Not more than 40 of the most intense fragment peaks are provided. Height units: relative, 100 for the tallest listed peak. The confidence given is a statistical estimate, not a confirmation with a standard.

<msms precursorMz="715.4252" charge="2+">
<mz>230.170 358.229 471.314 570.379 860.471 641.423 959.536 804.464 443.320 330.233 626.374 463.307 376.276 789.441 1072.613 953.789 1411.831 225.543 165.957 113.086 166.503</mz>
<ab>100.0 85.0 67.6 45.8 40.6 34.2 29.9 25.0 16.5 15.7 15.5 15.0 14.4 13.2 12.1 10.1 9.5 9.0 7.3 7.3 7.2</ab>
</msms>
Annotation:
376.276 y1
463.307 y2
626.374 y3
789.441 y4
860.471 y5
959.536 y6
1072.613 y7
358.229 b1
471.314 b2
570.379 b3
641.423 b4
330.233 a1
443.320 a2
230.170 intact tag
ID: [+229.1629]-QLVAYYSK[+229.1629], 99%
Calculated monoisotopic mass: 1428.8382 Da
Share of listed intensity explained: 87%
Cleavages seen: 7 of 7
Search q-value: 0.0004
Source protein: Proto-oncogene tyrosine-protein kinase Src (SRC, P12931)
Protein positions: 228-235
Measured neutral mass: 1428.836 Da
Peptide ends: one end was not made by the enzyme
Stretches of unproven order: none

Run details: The sample comes from Homo sapiens. Kinobeads competition pull-down with PARP inhibitors (olaparib, talazoparib, niraparib) in a lysate mix of human cell lines and placenta, in a 9-point dose-response with TMT quantification. The aim is to find kinase off-targets of each inhibitor. Conditions of this sample: material: lysate mix of HEK293, K-562, HepG2 cells and placenta; method: kinobeads pull-down, TMT labelled. The enzyme used for digestion was trypsin.